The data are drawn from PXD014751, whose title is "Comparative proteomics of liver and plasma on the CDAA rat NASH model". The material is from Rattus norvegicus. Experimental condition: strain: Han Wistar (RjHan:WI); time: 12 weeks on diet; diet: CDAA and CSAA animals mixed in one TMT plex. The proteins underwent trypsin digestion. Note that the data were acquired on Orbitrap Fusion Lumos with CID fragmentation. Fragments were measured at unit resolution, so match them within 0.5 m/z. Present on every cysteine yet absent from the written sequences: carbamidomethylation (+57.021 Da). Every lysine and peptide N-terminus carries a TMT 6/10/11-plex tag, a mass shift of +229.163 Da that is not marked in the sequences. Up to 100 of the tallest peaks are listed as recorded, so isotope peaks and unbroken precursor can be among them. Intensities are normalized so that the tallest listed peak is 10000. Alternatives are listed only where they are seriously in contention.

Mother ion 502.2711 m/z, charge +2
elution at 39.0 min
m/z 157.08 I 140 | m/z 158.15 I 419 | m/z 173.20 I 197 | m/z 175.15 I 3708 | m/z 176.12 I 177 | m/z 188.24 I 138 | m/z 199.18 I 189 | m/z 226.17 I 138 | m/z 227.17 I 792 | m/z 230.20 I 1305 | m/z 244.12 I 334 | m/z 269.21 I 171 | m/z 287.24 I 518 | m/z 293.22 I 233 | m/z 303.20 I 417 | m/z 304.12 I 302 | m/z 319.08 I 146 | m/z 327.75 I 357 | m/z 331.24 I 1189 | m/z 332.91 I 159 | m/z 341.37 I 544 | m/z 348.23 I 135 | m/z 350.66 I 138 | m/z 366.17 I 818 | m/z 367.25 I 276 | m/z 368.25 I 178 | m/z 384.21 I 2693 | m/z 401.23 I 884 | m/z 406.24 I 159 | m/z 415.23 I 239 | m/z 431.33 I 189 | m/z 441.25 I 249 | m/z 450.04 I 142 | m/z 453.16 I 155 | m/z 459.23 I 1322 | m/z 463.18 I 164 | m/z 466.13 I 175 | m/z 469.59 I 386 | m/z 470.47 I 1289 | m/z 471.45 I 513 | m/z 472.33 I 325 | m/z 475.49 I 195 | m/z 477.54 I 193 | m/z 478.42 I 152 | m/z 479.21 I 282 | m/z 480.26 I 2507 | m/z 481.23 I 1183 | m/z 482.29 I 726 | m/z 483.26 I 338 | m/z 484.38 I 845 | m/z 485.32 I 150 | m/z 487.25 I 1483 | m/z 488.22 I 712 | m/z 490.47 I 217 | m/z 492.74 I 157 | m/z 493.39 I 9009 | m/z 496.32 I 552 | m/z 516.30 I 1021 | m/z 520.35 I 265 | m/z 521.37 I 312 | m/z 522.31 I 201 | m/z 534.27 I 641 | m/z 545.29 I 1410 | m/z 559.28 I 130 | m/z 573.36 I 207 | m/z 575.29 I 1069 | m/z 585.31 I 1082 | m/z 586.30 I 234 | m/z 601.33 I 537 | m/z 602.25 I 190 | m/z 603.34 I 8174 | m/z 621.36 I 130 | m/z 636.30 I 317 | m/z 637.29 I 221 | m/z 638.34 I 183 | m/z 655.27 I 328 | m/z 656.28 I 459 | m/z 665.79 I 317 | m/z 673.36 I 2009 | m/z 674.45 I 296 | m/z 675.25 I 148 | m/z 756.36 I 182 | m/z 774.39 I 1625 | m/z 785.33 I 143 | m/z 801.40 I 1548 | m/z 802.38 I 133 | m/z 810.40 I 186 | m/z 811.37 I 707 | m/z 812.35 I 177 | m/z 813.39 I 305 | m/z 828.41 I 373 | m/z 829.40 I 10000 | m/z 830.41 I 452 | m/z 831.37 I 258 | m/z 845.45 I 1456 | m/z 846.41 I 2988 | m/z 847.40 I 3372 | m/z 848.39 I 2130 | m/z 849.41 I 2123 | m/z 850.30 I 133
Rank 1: TQGSPER (secure)
Error: -2.1 ppm
Backbone bonds with an ion: 6 of 6
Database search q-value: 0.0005
Annotated peaks: 158.15 y1-NH3, 175.15 y1, 287.24 y2-NH3, 303.20 a1, 304.12 y2, 331.24 b1, 384.21 y3-NH3, 401.23 y3, 441.25 b2-H2O, 459.23 b2, 493.39 precursor-H2O^2, 516.30 b3, 545.29 y5, 585.31 b4-H2O, 603.34 b4, 655.27 y6-H2O, 656.28 y6-NH3, 673.36 y6, 674.45 y6 13C, 801.40 a6, 811.37 b6-H2O, 829.40 b6, 830.41 b6 13C